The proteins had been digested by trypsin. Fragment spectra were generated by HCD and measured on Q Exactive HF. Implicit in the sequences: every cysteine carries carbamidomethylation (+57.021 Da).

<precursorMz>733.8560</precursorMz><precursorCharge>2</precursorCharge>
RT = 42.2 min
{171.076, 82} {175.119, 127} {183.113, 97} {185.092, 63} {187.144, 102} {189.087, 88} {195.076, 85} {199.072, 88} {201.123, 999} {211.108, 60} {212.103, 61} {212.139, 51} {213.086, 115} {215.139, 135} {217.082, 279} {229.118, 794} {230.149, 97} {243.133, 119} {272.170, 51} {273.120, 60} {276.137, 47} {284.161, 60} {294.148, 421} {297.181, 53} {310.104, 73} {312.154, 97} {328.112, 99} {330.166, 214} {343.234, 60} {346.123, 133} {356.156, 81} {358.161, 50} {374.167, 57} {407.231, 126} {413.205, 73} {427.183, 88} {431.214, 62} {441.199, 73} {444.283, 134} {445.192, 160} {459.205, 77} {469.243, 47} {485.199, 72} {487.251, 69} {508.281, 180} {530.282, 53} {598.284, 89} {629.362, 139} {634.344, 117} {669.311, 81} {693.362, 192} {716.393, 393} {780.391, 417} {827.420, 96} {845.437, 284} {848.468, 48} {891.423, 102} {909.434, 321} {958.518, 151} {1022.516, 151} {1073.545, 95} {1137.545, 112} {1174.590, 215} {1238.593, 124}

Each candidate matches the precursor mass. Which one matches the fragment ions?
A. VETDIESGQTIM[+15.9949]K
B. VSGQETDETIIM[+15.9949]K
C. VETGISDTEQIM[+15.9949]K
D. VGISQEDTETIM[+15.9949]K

The peptide is VETDIESGQTIM[+15.9949]K (A). Matched b and y ions stand at 12 for A, 2 for B, 6 for C and 3 for D.

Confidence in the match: 99%
What each peak is:
ion	m/z
y2	294.148
y3	407.231
y4	508.281
y6	693.362
y7	780.391
y8	909.434
y9	1022.516
y10	1137.545
y11	1238.593
b2	229.118
b3	330.166
b4	445.192
y2-CH4SO	230.149
y2-H2O	276.137
y3-CH4SO	343.234
y4-CH4SO	444.283
y6-CH4SO	629.362
y7-CH4SO	716.393
y8-CH4SO	845.437
y8-H2O	891.423
y9-CH4SO	958.518
y10-CH4SO	1073.545
y11-CH4SO	1174.590
b2-H2O	211.108
b3-H2O	312.154
b4-H2O	427.183
b6-H2O	669.311
a2	201.123
int TI-CO	187.144
int TD-CO	189.087
int TD-H2O	199.072
int TI	215.139
int TD	217.082
int IE	243.133
int SGQ	273.120
int ETD-H2O	328.112
int ETD	346.123
int DIE	358.161
int SGQT	374.167
int ETDI	459.205